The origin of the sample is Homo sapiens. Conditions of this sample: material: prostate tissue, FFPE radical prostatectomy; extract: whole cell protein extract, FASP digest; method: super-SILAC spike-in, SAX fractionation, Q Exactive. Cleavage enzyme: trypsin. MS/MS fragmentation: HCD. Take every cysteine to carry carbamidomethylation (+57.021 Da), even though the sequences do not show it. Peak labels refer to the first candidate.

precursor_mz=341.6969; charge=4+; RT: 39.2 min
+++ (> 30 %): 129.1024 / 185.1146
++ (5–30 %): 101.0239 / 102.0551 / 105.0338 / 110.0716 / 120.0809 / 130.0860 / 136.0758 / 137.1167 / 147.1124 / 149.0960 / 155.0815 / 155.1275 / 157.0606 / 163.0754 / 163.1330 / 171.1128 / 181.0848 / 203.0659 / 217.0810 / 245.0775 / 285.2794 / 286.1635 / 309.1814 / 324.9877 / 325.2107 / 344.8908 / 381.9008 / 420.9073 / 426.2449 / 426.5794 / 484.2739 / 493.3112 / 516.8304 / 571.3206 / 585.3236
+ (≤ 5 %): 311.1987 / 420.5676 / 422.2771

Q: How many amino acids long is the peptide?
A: Length: 12 residues.

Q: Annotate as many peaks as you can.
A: 102.0551 immonium E | 120.0809 immonium F | 129.1024 y1-H2O | 130.0860 y1-NH3 | 147.1124 y1 | 203.0659 b2 | 344.8908 y9+++ | 422.2771 y3 | 426.2449 y11+++ | 426.5794 y11+++ isotope | 493.3112 y4 | 516.8304 y9++

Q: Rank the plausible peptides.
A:
* SDEPKKSVAFKK - 0.99

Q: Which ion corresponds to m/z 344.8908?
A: m/z 344.8908: y9+++, the last 9 residues (PKKSVAFKK), charge 3+.